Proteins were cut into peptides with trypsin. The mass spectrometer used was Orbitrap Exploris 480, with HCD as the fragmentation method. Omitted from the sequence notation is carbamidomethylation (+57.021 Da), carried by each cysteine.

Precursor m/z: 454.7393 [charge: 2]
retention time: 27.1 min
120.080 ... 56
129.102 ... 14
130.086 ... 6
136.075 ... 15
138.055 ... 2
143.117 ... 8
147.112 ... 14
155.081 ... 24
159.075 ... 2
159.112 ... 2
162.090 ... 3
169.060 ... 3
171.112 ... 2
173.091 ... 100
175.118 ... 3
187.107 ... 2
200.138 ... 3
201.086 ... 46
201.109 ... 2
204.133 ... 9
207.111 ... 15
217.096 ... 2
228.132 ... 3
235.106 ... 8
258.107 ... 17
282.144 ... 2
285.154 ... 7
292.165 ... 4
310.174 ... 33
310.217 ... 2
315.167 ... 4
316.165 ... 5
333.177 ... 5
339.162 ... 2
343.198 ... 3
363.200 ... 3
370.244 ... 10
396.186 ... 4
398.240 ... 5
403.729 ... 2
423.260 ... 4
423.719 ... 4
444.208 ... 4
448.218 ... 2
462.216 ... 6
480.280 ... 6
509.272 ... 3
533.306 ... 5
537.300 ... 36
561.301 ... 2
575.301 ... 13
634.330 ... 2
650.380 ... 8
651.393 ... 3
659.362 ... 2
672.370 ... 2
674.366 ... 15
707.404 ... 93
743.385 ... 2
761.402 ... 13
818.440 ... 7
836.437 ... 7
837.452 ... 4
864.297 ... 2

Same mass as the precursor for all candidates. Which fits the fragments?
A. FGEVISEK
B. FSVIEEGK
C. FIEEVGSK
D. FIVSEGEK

FSVIEEGK (B).

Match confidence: firm
Annotation:
m/z 120.08: imm F
m/z 129.10: y1-H2O
m/z 130.09: y1-NH3
m/z 147.11: y1
m/z 187.11: y2-NH3
m/z 204.13: y2
m/z 207.11: a2
m/z 217.10: b2-H2O
m/z 235.11: b2
m/z 315.17: y3-H2O
m/z 316.17: b3-H2O
m/z 333.18: y3
m/z 444.21: y4-H2O
m/z 462.22: y4
m/z 575.30: y5
m/z 674.37: y6
m/z 743.39: y7-H2O
m/z 761.40: y7